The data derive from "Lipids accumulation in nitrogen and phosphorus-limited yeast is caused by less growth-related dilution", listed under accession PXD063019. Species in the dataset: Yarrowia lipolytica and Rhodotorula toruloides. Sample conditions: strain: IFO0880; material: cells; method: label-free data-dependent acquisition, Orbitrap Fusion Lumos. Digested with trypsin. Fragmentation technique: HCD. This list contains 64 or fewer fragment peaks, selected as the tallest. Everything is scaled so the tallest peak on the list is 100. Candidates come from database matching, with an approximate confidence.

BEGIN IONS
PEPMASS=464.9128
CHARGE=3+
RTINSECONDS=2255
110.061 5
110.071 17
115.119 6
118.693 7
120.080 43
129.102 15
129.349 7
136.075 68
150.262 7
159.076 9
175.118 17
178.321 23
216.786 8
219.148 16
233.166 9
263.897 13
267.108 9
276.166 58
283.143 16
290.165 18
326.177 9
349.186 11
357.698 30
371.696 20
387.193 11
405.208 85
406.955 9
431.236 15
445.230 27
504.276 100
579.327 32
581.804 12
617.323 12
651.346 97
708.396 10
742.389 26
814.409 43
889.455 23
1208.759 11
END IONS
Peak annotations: y1 175.12, y2 276.17, y3 405.21, y4 504.28, y5 651.35, y5^2 326.18, y6 814.41, b5 579.33, b5^2 290.17, b6 742.39, b6^2 371.70, b7 889.46, b7^2 445.23, int. HE 267.11, imm H 110.07, imm F 120.08, imm Y 136.08
Proposed sequence: KAHELYFVETR [confident]
Modified residues: none
Molecular formula: C64H97N17O18
Calculated mass: 1391.7197 Da
Observed mass: 1391.717 Da
Stretches of unproven order: K1-L5